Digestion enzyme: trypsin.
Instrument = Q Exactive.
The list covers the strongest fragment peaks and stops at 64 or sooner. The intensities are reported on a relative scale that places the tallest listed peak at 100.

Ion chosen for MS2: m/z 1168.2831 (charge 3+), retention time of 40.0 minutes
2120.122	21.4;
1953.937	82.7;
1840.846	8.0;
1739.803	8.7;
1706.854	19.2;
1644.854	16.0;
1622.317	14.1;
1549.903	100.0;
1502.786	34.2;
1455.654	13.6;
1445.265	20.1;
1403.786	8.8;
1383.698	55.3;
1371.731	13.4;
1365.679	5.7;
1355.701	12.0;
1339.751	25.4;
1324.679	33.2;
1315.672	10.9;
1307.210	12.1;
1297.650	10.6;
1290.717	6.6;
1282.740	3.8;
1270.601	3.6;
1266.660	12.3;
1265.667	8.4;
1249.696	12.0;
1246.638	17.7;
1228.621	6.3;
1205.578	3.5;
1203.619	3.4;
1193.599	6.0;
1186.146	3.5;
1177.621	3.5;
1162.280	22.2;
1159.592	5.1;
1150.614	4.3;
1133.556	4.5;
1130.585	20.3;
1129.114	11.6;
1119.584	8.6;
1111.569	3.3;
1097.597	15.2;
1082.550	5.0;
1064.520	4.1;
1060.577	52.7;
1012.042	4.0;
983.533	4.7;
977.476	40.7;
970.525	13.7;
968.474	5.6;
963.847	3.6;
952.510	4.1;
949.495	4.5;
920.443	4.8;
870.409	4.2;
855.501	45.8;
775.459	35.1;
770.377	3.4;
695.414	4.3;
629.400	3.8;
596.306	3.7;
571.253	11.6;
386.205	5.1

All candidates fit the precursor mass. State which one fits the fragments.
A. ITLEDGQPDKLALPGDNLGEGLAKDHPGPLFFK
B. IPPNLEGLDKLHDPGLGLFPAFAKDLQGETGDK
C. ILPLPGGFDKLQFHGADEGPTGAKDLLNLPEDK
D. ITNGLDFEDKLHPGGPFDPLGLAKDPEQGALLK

Result: D, ITNGLDFEDKLHPGGPFDPLGLAKDPEQGALLK. Looking at matched b and y ions, we get 3 for A, 1 for B, 0 for C and 27 for D.

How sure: confident
Identified fragments: 386.205: b4+; 571.253: int PGGPFD; 596.306: b6-H2O+; 629.400: y6+; 775.459: y15++; 855.501: y8+; 952.510: y9-H2O+; 968.474: b18-H2O++; 970.525: y9+; 977.476: b18++; 983.533: y19++; 1012.042: y20++; 1060.577: y21++; 1082.550: b20++; 1129.114: y22++; 1130.585: y32+++; 1133.556: b10+; 1162.280: prec-H2O+++; 1228.621: b11-H2O+; 1246.638: b11+; 1249.696: y24++; 1282.740: y12+; 1307.210: y25++; 1315.672: b25-H2O++; 1324.679: b25++; 1339.751: y13+; 1355.701: a12+; 1365.679: b12-H2O+; 1371.731: y26++; 1383.698: b12+; 1445.265: y27++; 1502.786: y28++; 1549.903: y15+; 1622.317: b31++; 1644.854: y31++; 1953.937: b18+; 2120.122: y21+